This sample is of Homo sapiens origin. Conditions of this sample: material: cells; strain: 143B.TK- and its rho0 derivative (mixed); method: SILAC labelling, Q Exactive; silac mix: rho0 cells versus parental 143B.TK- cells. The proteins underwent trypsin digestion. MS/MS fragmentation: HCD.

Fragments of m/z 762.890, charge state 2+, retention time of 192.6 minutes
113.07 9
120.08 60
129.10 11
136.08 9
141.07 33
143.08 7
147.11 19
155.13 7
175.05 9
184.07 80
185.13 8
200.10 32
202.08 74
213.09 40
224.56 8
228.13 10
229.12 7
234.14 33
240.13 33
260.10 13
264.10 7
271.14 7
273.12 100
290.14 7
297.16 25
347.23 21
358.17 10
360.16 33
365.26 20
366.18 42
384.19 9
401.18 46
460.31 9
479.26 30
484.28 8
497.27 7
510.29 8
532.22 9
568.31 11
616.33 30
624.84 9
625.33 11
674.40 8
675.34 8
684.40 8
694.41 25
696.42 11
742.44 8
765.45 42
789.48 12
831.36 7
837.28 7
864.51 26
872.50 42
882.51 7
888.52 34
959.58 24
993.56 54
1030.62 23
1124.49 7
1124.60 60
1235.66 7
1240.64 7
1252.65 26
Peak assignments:
y1 +K 147.11
y2 +S 234.14
y3 +L 347.23
y4 +L 460.31
y6 +SF 694.41
y7 +A 765.45
y8 +V 864.51
y9 +E 993.56
y10 +M 1124.60
b2 +[+43.0058]-SA 202.08
b3 +A 273.12
b4 +Q 401.18
b5 +M 532.22
b8 +EVA 831.36
y1-H2O 129.10
b2-H2O 184.07
AA internal 143.08
AQ internal 200.10
EV internal 229.12
QM internal 260.10
AAQ internal 271.14
MEV internal 360.16
F immonium 120.08
Suggested sequence: [+43.0058]-SAAQMEVASFLLSK
Confidence in the match: 99%
Mods: carbamylation on the N-terminus; Elemental formula: C66H109N17O22S; Matched intensity: 55%; Measured neutral mass: 1523.765 Da; Stretches of unproven order: S1-A2, S9-F10